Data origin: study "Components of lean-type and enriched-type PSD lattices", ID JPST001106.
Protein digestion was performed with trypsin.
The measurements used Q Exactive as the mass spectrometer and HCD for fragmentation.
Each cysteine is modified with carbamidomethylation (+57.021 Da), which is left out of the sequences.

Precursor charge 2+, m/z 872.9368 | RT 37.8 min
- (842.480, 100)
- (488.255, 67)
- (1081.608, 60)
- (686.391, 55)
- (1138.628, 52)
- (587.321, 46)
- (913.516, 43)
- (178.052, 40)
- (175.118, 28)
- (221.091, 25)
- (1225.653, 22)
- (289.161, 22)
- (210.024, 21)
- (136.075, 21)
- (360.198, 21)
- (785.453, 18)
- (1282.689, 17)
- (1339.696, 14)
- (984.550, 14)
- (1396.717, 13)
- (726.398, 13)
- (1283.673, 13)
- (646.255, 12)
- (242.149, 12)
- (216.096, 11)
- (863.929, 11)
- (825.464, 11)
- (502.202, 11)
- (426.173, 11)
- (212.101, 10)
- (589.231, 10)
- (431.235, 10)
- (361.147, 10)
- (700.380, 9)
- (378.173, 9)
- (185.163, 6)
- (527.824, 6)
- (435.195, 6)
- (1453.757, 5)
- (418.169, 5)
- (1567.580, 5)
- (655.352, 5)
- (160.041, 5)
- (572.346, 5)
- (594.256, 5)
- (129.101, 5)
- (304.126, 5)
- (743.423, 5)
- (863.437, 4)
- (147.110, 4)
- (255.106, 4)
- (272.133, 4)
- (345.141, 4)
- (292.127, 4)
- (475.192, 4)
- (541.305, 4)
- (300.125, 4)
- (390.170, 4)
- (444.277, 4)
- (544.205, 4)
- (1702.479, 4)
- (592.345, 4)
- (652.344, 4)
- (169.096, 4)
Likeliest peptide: YGAGGGGSGPAAGVVVGAAGGR
Certainty: 99%
PTMs: none | Formula: C73H117N25O25 | Calculated mass: 1743.8652 Da | Error: -3.5 ppm | Matched intensity: 73% | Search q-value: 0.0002 | Neutral mass: 1743.859 Da
Assignments:
- (842.480, 100) y10
- (488.255, 67) y6
- (1081.608, 60) y13
- (686.391, 55) y8
- (1138.628, 52) y14
- (587.321, 46) y7
- (913.516, 43) y11
- (178.052, 40) ?
- (175.118, 28) y1
- (221.091, 25) b2
- (1225.653, 22) y15
- (289.161, 22) y3
- (210.024, 21) ?
- (136.075, 21) imm(Y)
- (360.198, 21) y4
- (785.453, 18) y9
- (1282.689, 17) y16
- (1339.696, 14) y17
- (984.550, 14) y12
- (1396.717, 13) y18
- (726.398, 13) ?
- (1283.673, 13) ?
- (646.255, 12) b9-H2O
- (242.149, 12) ?
- (216.096, 11) ?
- (863.929, 11) prec-H2O^2
- (825.464, 11) y10-NH3
- (502.202, 11) b7-H2O
- (426.173, 11) ?
- (212.101, 10) ?
- (589.231, 10) b8-H2O
- (431.235, 10) y5
- (361.147, 10) ?
- (700.380, 9) ?
- (378.173, 9) ?
- (185.163, 6) ?
- (527.824, 6) ?
- (435.195, 6) ?
- (1453.757, 5) y19
- (418.169, 5) ?
- (1567.580, 5) ?
- (655.352, 5) ?
- (160.041, 5) ?
- (572.346, 5) ?
- (594.256, 5) ?
- (129.101, 5) ?
- (304.126, 5) ?
- (743.423, 5) ?
- (863.437, 4) ?
- (147.110, 4) ?
- (255.106, 4) ?
- (272.133, 4) y3-NH3
- (345.141, 4) ?
- (292.127, 4) b3
- (475.192, 4) ?
- (541.305, 4) y13^2
- (300.125, 4) ?
- (390.170, 4) ?
- (444.277, 4) ?
- (544.205, 4) ?
- (1702.479, 4) ?
- (592.345, 4) ?
- (652.344, 4) ?
- (169.096, 4) int(PA)